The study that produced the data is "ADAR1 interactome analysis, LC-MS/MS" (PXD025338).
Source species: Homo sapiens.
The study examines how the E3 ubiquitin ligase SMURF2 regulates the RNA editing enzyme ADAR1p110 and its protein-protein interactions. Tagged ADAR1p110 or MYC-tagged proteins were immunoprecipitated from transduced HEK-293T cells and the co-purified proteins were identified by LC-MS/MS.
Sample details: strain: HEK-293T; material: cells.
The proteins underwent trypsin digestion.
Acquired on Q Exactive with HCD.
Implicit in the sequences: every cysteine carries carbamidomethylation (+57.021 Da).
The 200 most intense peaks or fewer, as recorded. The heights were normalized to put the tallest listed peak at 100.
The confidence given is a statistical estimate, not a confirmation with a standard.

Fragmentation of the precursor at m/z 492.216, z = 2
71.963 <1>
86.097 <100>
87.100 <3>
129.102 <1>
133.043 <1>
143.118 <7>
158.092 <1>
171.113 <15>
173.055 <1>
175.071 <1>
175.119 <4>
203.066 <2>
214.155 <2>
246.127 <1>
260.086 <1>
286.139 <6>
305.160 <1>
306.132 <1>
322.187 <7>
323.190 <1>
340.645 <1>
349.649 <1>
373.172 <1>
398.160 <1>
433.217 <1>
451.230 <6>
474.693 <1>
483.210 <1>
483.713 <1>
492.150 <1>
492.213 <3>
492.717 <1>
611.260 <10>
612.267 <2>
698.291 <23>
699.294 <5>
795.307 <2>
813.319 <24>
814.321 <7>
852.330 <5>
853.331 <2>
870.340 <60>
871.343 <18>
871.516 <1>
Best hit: LGN(deam)SCEFR
Est. probability: 0.99
Chemical formula: C40H62N12O15S; Monoisotopic mass: 982.4178 Da; Intensity explained: 99%; Backbone bonds with an ion: 7 of 7; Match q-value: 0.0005; Neutral mass: 982.417 Da
Peak assignments: 86.097 [Imm-L/I], 87.100 [Imm-L/I iso1], 133.043 [Imm-C(cam)], 143.118 [a2], 158.092 [y1-NH3], 171.113 [b2], 173.055 [int GN(deam)], 175.071 [int N(deam)S-CO], 175.119 [y1], 203.066 [int N(deam)S], 260.086 [int GN(deam)S], 286.139 [b3], 305.160 [y2-NH3], 306.132 [y4++], 322.187 [y2], 323.190 [y2 iso1], 340.645 [y5-H2O++], 349.649 [y5++], 373.172 [b4], 398.160 [y6-H2O++], 433.217 [y3-H2O], 451.230 [y3], 483.210 [prec-H2O++], 483.713 [prec-H2O++ iso1], 492.213 [prec++], 492.717 [prec++ iso1], 611.260 [y4], 612.267 [y4 iso1], 698.291 [y5], 699.294 [y5 iso1], 795.307 [y6-H2O], 813.319 [y6], 814.321 [y6 iso1], 852.330 [y7-H2O], 853.331 [y7-H2O iso1], 870.340 [y7], 871.343 [y7 iso1]